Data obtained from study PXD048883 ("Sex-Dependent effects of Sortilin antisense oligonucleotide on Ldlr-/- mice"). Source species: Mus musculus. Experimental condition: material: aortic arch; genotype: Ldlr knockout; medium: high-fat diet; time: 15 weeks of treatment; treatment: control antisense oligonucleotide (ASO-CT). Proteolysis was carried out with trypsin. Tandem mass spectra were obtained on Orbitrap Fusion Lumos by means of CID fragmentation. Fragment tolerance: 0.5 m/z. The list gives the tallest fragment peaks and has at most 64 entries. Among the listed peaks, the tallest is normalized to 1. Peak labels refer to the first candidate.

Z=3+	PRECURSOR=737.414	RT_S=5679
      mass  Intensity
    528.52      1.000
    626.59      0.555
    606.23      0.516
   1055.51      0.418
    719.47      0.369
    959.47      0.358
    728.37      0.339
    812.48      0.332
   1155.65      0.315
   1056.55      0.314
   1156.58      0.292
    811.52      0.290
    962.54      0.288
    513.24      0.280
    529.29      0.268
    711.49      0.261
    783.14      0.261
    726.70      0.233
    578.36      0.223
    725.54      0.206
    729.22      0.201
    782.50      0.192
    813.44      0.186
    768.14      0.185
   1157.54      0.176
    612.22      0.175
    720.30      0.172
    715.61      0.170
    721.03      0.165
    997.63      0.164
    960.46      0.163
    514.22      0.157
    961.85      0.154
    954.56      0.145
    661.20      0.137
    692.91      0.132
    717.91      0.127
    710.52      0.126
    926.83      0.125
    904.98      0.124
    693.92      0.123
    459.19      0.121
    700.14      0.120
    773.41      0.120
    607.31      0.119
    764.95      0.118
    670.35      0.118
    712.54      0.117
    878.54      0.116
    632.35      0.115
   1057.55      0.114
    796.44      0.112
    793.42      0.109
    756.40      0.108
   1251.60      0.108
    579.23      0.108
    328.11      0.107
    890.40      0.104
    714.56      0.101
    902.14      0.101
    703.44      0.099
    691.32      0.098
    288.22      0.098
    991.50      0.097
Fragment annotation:
mz,ion
288.22,y2 +IR
811.52,y7
1055.51,y9 +PF
1251.60,y11 +PV
626.59,y11++
513.24,b5
796.44,b8 +LLG
959.47,b9 +Y
1155.65,b11 +PV
904.98,b17++
691.32,b13-H2O++
528.52,y9++ or b10++
793.42,y7-H2O or y14++
960.46,b9 isotope
Interpretation: QADVVLLGYPVPFPLTPDIR (confidence 0.90)
Modifications: none | Molecular formula: C105H164N24O28 | Calculated monoisotopic mass: 2209.2147 Da | Explained intensity: 31% | Bonds covered: 7 of 19 | From protein: Protein-glucosylgalactosylhydroxylysine glucosidase (Pgghg, Q8BP56) | Location: 498-517 | Observed mass: 2209.220 Da | Residues whose order the peaks leave open: Q1-V5, L6-G8, P10-V11, P12-F13, P14-P17, I19-R20